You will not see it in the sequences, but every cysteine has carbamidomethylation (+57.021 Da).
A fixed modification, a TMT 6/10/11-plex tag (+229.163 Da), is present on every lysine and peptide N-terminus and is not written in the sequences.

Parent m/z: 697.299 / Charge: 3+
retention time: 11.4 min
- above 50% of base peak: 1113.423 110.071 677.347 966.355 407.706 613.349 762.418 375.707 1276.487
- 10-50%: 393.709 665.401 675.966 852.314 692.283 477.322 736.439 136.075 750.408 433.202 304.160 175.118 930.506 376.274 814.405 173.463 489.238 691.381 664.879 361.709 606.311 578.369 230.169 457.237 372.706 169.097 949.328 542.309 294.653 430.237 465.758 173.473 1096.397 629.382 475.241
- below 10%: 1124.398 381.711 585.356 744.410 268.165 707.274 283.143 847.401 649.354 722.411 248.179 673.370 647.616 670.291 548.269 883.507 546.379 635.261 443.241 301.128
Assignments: 110.071 -> immonium H; 136.075 -> immonium Y; 175.118 -> y(1); 230.169 -> intact tag; 301.128 -> internal-HY; 304.160 -> y(2); 407.706 -> b(5) 2+; 433.202 -> y(3); 489.238 -> b(6) 2+; 542.309 -> b(3)-CH4SO; 606.311 -> b(3); 613.349 -> b(4)-CH4SO; 635.261 -> y(5); 649.354 -> a(4); 675.966 -> precursor-CH4SO 3+; 677.347 -> b(4); 692.283 -> y(6); 707.274 -> y(11) 2+; 750.408 -> b(5)-CH4SO; 814.405 -> b(5); 852.314 -> y(7); 949.328 -> y(8)-NH3; 966.355 -> y(8); 1096.397 -> y(9)-NH3; 1113.423 -> y(9); 1276.487 -> y(10)
Proposed peptide: M(ox)QTAHYFNCGSDEER [almost certain]
PTMs: oxidation on M1 | Molecular formula: C83[13C]4H129N24[15N]O31S2 | Monoisotopic mass: 2088.8832 Da | Protein match: 1,3-beta-glucanosyltransferase (CTHT_0035460, G0S6S8) | Order not fixed by the main ion series: M1-T3, S11-D12

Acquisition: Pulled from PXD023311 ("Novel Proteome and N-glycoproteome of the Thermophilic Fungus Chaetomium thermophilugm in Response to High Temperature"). Sample organism: Thermochaetoides thermophila. The sample: strain: CGMCC 3.17990; material: mycelium; medium: CCM medium; time: 3 days growth; temperature: 30, 50 and 55 °C mixed in one TMT set; fraction: 9. Proteolysis: trypsin. Run on Q Exactive Plus, fragmented with HCD.